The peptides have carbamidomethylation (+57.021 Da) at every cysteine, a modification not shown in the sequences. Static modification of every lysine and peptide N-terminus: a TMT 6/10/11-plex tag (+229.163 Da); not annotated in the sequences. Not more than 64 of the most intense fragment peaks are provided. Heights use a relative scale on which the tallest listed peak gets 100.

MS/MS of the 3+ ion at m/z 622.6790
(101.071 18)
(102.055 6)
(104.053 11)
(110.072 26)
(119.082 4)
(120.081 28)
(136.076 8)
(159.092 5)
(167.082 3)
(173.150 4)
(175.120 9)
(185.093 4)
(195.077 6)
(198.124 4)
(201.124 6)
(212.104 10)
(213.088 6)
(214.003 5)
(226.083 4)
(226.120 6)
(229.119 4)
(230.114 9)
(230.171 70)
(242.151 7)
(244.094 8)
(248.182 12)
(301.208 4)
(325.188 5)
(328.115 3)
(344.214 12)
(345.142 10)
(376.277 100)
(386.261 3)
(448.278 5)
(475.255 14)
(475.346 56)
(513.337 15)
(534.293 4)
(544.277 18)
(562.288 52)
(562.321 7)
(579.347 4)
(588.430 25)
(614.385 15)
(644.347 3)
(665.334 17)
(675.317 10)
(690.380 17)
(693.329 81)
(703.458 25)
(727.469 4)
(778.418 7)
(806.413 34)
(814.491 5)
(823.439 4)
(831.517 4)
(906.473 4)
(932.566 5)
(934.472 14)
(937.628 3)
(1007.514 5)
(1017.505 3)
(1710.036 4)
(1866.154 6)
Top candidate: AFNQFSNLTTHK (0.98)
Molecular formula: C79[13C]8H134N20[15N]2O23 | Precursor error: -2.7 ppm | Explained intensity: 35% | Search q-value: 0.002 | Residues the ladder does not order: F5-T9
Marked peaks: immonium Q (101.071); immonium H (110.072); immonium F (120.081); intact tag (230.171); b1 (301.208); y1 (376.277); b2 (448.278); y2 (513.337); b3 (562.321); y3 (614.385); y9-17^2 (644.347); b4 (690.380); b6-18 (906.473)

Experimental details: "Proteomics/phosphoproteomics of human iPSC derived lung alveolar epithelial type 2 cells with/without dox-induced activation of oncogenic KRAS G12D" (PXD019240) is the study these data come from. Sample source (organism): Homo sapiens. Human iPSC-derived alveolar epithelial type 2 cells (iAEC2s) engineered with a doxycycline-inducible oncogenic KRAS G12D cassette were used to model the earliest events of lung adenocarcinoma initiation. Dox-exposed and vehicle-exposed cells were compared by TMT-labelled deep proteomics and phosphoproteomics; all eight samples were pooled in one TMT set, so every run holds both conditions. Sample conditions: strain: iPSC line with NKX2-1 GFP and SFTPC tdTomato reporters; material: iPSC-derived alveolar epithelial type 2 cells; genotype: doxycycline-inducible KRAS G12D in AAVS1; extract: whole proteome; tmt mix: doxycycline vs vehicle. Digested with trypsin. The instrument was Q Exactive HF-X. Processing: isotope clusters collapsed and converted to charge 1; other peaks left as measured.